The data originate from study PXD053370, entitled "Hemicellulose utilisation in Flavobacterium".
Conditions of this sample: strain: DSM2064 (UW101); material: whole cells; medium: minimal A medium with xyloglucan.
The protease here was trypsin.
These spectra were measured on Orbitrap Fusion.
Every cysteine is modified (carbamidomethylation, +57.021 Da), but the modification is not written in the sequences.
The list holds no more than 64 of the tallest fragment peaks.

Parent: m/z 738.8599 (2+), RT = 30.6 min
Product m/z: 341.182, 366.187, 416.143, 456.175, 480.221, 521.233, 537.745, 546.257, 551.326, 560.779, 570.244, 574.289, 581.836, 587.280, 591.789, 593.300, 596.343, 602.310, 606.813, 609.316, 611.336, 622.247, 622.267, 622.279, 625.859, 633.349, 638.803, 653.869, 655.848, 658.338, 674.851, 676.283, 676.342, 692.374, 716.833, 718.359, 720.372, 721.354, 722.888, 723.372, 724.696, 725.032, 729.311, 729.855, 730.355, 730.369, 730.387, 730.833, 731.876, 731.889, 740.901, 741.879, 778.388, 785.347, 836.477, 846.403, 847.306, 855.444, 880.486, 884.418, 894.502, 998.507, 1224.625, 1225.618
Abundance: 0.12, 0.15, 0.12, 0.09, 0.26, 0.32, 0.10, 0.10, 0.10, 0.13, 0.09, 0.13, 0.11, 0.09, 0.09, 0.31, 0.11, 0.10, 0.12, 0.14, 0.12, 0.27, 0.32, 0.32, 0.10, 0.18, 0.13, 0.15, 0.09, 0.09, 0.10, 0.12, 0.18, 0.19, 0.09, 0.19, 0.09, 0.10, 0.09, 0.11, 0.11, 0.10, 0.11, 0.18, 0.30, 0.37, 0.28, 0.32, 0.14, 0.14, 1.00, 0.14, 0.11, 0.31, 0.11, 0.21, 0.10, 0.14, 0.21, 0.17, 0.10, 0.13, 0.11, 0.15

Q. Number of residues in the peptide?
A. Number of residues: 13.

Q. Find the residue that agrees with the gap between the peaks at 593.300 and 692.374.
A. Peak-to-peak difference 99.074; matches valine (V), residue mass 99.068.

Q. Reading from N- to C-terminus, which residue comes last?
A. Lysine, symbol K.

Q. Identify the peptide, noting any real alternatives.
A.
#1 HDLNLVYTMADGK 99%

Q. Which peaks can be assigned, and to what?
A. b4 (480.22) | y5 (521.23) | b5 (593.30) | y6 (622.28) | b6 (692.37) | parent-H2O++ (729.86) | parent-NH3++ (730.36) | y7 (785.35) | b7 (855.44) | y8 (884.42) | y11 (1224.63) | y11 13C (1225.62)